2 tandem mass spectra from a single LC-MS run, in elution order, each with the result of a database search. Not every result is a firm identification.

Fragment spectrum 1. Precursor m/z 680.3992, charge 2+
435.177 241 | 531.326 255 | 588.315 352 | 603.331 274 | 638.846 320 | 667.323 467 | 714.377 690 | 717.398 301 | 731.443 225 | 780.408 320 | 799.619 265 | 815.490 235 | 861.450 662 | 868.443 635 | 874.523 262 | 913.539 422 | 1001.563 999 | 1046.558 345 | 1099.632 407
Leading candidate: none found
Observed mass: 1358.784 Da

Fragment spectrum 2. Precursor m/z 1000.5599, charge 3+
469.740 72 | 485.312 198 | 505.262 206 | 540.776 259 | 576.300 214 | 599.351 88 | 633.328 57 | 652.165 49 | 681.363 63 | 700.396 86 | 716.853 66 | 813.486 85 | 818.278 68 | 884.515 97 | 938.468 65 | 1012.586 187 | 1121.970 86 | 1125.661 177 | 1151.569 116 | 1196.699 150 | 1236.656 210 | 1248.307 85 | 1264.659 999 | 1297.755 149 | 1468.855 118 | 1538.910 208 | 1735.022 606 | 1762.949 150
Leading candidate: none found
Observed mass: 2998.658 Da
Part of the spectrum fits: RPQEVGAAEAAALPVAGLTALQALTNPAGLK (3+, m/z 1000.23): 599.351 = y6; 700.396 = y7; 813.486 = y8; 884.515 = y9; 938.468 = b9; 1012.586 = y10; 1125.661 = y11; 1196.699 = y12; 1264.659 = b13; 1297.755 = y13; 1735.022 = y18

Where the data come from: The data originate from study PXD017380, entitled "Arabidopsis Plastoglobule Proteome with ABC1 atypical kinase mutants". The sample was sourced from Arabidopsis thaliana. Recorded for this sample: strain: Col-0; time: 2.5 weeks growth; medium: soil, 16 hour photoperiod. Proteins were subjected to digestion with trypsin. Recorded on Q Exactive.